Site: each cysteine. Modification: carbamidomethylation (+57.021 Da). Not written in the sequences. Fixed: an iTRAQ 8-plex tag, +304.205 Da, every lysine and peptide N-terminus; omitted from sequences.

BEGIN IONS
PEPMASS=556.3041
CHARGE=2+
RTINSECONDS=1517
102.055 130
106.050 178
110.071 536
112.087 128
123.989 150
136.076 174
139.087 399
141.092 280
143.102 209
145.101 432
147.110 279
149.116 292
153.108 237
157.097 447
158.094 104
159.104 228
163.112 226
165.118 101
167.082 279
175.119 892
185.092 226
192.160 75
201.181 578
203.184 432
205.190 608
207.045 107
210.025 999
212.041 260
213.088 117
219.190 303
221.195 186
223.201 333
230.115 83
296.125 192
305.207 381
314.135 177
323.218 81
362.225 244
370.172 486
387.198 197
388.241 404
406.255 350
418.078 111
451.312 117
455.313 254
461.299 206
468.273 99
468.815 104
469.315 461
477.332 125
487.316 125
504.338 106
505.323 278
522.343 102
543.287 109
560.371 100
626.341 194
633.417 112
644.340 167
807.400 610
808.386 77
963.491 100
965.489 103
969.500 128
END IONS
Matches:
  YTGVPDR - 90%
Modified residues: only the fixed ones
Matched intensity: 16%
Bond coverage: 5 of 6
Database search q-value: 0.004
Residues the ladder does not order: P5-D6
Peak annotations:
  175.119 y1
  370.172 y3-NH3
  387.198 y3
  626.341 b3
  136.076 immonium Y
  644.340 y6
  112.087 immonium R-NH3
  543.287 y5
  158.094 y1-NH3
  468.273 b1

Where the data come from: Organism(s): Capra hircus. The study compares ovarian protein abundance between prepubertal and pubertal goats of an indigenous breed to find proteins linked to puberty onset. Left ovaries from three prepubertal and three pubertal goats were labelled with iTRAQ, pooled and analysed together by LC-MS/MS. Enzyme: trypsin. Recorded on Q Exactive HF.